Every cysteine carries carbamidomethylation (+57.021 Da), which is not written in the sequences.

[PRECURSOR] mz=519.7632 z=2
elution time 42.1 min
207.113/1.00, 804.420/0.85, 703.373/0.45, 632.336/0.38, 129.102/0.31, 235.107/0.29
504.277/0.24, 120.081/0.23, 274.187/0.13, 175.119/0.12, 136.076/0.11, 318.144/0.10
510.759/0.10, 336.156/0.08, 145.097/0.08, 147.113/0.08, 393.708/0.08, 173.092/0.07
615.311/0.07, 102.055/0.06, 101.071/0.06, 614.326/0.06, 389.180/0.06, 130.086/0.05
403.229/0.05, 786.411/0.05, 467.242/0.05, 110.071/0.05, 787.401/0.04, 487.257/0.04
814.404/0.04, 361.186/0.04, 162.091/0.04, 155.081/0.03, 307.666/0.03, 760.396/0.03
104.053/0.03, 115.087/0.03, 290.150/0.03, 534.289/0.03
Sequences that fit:
1) SFTAQTEVR	near certain, 99%
Modifications: none
Molecular formula: C44H71N13O16
Monoisotopic mass: 1037.5142 Da
Intensity explained: 84%
Bonds covered: 7 of 8
Measured neutral mass: 1037.512 Da
Order taken from the database: S1-F2
Annotated peaks: immonium Q 101.07; immonium E 102.06; immonium F 120.08; internal TA-CO 145.10; internal TA-H2O 155.08; internal TA 173.09; y1 175.12; a2 207.11; b2 235.11; y2 274.19; y5-H2O 2+ 307.67; b3-H2O 318.14; b3 336.16; b4-H2O 389.18; y7-H2O 2+ 393.71; y3 403.23; y8-H2O 2+ 467.24; y4 504.28; p-H2O 2+ 510.76; y5-H2O 614.33; y5-NH3 615.31; y5 632.34; y6 703.37; y7-H2O 786.41; y7-NH3 787.40; y7 804.42

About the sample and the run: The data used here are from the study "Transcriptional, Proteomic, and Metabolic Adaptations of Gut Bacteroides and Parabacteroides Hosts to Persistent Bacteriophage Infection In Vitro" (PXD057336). The protease used was trypsin. Spectra were recorded on Orbitrap Exploris 480 using HCD fragmentation.